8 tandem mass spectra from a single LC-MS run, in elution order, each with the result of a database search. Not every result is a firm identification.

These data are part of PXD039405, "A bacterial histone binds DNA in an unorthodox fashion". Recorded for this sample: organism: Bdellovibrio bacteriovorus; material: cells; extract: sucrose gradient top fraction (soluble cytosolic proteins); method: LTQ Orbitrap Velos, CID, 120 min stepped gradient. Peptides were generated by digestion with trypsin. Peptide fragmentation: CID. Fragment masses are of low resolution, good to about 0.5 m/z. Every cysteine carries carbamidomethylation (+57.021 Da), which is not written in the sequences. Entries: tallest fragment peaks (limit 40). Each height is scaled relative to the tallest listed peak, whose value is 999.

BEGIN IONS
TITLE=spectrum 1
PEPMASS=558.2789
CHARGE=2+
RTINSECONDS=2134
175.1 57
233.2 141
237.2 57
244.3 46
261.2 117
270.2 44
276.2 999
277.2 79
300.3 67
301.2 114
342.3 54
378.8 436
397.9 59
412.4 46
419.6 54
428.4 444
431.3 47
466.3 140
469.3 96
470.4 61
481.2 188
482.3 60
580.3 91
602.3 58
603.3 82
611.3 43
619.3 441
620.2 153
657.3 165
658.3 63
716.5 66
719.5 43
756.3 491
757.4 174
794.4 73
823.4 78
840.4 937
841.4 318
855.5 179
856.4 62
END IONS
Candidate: FLVHNNDTR 75%
Assignments: {"y1": 175.1, "y2": 276.2, "y5": 619.3, "y6": 756.3, "y6^2": 378.8, "y7": 855.5, "y7^2": 428.4, "b2": 261.2, "b5": 611.3, "b7": 840.4, "y5-NH3": 602.3, "y5-H2O^2": 301.2, "b3-H2O": 342.3, "b7-NH3": 823.4, "a2": 233.2, "a4": 469.3, "y5 iso1": 620.2, "y6 iso1": 757.4, "b7 iso1": 841.4, "y7 iso1": 856.4}

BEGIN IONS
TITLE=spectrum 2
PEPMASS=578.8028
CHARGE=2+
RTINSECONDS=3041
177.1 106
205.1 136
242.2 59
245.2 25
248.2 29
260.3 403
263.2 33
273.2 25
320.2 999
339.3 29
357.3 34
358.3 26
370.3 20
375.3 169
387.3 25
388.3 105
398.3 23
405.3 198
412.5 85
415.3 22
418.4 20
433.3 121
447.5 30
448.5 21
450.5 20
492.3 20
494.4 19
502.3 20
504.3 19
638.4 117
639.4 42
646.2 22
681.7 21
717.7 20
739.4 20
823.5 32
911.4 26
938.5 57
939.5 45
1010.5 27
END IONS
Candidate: unknown

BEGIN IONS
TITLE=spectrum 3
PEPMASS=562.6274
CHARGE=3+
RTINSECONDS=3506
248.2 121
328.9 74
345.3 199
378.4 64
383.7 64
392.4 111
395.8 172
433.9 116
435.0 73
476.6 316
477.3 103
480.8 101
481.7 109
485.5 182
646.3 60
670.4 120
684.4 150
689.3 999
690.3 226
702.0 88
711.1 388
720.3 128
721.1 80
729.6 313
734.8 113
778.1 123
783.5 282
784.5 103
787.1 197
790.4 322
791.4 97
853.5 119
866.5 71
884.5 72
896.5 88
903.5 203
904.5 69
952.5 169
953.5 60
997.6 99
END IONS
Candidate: unknown

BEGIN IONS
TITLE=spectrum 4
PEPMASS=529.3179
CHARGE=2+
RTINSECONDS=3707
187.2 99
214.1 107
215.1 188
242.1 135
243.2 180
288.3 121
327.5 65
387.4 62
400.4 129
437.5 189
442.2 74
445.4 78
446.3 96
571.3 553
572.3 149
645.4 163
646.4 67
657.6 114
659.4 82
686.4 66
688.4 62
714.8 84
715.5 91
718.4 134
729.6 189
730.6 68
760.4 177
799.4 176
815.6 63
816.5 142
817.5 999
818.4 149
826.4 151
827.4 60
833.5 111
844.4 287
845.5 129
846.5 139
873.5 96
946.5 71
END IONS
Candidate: no confident match

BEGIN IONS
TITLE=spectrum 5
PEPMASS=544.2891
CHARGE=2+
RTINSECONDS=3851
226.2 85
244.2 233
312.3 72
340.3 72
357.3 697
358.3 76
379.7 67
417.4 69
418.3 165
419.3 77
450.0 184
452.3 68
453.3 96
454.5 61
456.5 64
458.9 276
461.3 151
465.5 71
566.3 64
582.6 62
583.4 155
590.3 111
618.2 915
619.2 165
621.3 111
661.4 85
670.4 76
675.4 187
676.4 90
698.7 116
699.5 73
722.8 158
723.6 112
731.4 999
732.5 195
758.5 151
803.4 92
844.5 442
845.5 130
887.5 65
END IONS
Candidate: NEILLSNER 85%
Assignments: {"y3": 418.3, "y5": 618.2, "y6": 731.4, "y7": 844.5, "b2": 244.2, "b3": 357.3, "b5": 583.4, "b6": 670.4, "b2-H2O": 226.2, "b3-NH3": 340.3, "b4-H2O": 452.3, "b4-NH3": 453.3, "b5-NH3": 566.3, "b3 iso1": 358.3, "y5 iso1": 619.2, "y6 iso1": 732.5, "y7 iso1": 845.5}

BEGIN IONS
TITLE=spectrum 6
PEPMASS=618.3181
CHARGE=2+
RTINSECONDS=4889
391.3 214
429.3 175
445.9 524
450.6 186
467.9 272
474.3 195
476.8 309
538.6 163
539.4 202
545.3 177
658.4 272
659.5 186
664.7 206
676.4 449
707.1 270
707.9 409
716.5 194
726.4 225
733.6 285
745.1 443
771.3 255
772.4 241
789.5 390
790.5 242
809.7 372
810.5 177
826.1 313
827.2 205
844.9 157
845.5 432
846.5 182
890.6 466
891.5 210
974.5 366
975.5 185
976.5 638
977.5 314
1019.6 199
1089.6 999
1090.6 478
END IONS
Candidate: DTETIREMLK 99%
Assignments: {"y3": 391.3, "y5": 676.4, "y6": 789.5, "y7": 890.6, "y7^2": 445.9, "y8": 1019.6, "b6": 716.5, "b7": 845.5, "b8": 976.5, "b9": 1089.6, "b9^2": 545.3, "y5-H2O": 658.4, "b4-H2O": 429.3, "y6 iso1": 790.5, "b7 iso1": 846.5, "y7 iso1": 891.5, "b8 iso1": 977.5, "b9 iso1": 1090.6}

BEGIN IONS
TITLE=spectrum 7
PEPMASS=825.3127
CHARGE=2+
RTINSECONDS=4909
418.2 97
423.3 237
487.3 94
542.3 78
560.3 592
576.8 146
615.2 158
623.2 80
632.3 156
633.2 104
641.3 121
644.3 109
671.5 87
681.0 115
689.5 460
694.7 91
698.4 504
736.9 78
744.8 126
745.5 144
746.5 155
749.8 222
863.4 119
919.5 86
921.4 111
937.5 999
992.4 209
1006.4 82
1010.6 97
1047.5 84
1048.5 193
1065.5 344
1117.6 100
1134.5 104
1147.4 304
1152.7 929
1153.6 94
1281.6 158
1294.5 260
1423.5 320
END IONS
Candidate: no confident match

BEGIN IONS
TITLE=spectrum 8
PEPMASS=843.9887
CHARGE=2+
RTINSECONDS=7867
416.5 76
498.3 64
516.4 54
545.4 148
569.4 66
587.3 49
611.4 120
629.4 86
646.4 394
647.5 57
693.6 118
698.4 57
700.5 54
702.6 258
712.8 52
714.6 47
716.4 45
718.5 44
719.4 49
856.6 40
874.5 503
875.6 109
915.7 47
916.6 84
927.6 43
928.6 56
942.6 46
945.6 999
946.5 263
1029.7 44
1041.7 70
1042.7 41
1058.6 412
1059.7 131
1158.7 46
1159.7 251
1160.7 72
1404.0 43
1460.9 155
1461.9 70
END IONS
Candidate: unknown